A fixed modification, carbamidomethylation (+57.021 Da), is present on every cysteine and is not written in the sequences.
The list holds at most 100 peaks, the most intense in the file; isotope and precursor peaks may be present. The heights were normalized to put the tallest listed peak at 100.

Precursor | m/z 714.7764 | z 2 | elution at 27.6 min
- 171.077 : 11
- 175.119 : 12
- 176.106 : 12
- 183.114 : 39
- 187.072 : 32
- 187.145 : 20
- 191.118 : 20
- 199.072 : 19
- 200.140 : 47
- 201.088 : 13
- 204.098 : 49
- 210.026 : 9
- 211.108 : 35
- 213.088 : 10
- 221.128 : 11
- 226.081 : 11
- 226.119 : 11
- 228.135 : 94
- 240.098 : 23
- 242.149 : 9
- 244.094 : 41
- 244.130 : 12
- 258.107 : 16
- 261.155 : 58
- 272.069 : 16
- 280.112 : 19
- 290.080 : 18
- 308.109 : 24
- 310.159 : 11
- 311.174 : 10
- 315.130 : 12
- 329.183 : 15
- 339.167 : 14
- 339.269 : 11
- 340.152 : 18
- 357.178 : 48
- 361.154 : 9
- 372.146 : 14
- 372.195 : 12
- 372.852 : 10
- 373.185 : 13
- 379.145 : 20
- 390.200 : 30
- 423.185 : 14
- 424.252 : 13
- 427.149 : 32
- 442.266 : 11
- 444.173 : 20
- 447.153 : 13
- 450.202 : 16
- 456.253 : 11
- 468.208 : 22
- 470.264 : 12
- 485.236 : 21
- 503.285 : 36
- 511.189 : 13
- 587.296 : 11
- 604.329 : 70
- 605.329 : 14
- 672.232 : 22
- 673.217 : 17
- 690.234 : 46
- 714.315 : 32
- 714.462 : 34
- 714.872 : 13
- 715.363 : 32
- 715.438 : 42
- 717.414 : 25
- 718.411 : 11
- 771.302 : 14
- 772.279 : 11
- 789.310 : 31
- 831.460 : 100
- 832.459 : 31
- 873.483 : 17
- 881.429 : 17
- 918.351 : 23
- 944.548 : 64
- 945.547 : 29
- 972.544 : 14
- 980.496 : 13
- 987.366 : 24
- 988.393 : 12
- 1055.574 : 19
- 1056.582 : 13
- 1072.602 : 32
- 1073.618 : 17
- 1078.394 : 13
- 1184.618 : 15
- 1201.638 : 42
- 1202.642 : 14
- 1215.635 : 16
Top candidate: QDAEMDVECFAN, probability 0.99
Modified residues: only the fixed ones
Mass error: +3.4 ppm
Cleavages seen: 6 of 11
Termini: one end was not made by the enzyme
Ions assigned:
mz,ion
204.098,y2
244.094,b2
315.130,b3
444.173,b4
789.310,b7
918.351,b8
187.072,y2-NH3
226.081,b2-H2O
427.149,b4-NH3
672.232,b6-H2O
673.217,b6-NH3
771.302,b7-H2O
772.279,b7-NH3
379.145,internal CFA
447.153,internal DAEM

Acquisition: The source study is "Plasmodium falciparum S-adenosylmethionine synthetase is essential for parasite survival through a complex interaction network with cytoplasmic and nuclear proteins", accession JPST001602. Sample details: organism: Plasmodium falciparum; strain: NF54; extract: streptavidin pull-down of biotinylated proteins; method: nanoLC-MS/MS Orbitrap Exploris 480 DDA positive mode. Proteolysis: trypsin. Fragmentation by HCD.